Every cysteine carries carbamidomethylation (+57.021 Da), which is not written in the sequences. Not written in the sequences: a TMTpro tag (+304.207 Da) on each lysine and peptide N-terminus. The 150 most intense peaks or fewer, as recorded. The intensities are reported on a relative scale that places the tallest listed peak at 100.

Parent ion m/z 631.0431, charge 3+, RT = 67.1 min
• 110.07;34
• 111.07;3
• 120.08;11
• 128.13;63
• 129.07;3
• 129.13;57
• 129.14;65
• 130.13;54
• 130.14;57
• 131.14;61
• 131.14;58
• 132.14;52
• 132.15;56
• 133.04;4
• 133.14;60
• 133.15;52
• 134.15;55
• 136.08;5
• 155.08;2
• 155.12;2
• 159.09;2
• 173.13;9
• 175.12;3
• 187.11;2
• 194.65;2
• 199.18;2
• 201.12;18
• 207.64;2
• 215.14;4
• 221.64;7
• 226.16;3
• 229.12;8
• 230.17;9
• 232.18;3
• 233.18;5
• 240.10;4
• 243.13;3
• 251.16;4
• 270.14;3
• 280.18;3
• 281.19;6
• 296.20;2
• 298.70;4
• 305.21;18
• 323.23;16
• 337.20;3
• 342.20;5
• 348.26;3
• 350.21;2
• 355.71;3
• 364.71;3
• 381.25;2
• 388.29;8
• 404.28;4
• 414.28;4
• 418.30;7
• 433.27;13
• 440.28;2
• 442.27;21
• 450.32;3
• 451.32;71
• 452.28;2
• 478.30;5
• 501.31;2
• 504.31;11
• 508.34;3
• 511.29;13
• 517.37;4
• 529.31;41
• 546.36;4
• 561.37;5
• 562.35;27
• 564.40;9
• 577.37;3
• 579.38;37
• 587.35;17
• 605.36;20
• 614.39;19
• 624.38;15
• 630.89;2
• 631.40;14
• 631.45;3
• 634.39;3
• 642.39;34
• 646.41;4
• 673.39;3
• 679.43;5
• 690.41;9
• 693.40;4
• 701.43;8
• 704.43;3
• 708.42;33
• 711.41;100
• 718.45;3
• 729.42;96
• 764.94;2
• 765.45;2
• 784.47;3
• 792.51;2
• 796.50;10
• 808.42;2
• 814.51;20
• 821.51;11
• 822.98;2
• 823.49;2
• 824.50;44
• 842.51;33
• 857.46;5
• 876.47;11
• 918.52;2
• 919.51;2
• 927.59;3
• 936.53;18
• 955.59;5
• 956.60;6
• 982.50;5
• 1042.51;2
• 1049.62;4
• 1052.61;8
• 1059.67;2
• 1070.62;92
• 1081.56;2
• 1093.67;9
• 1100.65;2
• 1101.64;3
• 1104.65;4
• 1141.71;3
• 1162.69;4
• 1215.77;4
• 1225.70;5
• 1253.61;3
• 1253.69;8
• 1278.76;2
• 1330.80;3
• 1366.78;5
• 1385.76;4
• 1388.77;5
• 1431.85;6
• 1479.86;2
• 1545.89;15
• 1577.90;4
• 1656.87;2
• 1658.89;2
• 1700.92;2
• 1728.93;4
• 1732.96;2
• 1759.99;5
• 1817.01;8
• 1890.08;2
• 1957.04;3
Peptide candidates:
1) HSLSLLDLEQK - 99%
Modified residues: only the fixed ones; Elemental formula: C72[13C]14H145N17[15N]4O25; Calculated mass: 1890.1072 Da; Precursor error: +0.2 ppm; Explained intensity: 78%; From protein: Peroxisomal biogenesis factor 3 (Pex3, Q9JJK4); Protein positions: 198-208; Neutral mass: 1890.107 Da; Order not fixed by the main ion series: none
Interpreted peaks: 451.32 (y1) | 226.16 (y1^2+) | 579.38 (y2) | 708.42 (y3) | 821.51 (y4) | 936.53 (y5) | 1049.62 (y6) | 442.27 (b1) | 221.64 (b1^2+) | 529.31 (b2) | 642.39 (b3) | 729.42 (b4) | 842.51 (b5) | 955.59 (b6) | 478.30 (b6^2+) | 1070.62 (b7) | 561.37 (y2-H2O) | 562.35 (y2-NH3) | 690.41 (y3-H2O) | 918.52 (y5-H2O) | 919.51 (y5-NH3) | 1431.85 (y10-H2O) | 511.29 (b2-H2O) | 624.38 (b3-H2O) | 711.41 (b4-H2O) | 824.50 (b5-H2O) | 1052.61 (b7-H2O) | 414.28 (a1) | 501.31 (a2) | 614.39 (a3) | 701.43 (a4) | 814.51 (a5) | 927.59 (a6) | 173.13 (int(SL-CO)) | 201.12 (int(SL)) | 215.14 (int(LE-CO)) | 229.12 (int(LD)) | 243.13 (int(LE)) | 342.20 (int(LLD)) | 110.07 (imm H) | 305.21 (cleaved tag) | 128.13 (tag reporter) | 129.13 (tag reporter) | 129.14 (tag reporter) | 130.13 (tag reporter) | 130.14 (tag reporter) | 131.14 (tag reporter) | 131.14 (tag reporter) | 132.14 (tag reporter) | 132.15 (tag reporter) | 133.14 (tag reporter) | 133.15 (tag reporter) | 134.15 (tag reporter) | 111.07 (imm H isotope)

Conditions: The biological material was derived from Rattus norvegicus. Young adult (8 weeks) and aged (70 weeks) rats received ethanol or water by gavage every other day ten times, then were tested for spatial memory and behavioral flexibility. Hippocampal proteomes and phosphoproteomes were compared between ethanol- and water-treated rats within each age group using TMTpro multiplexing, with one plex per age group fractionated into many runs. Peptides were produced with trypsin as the protease. Instrument = Q Exactive HF.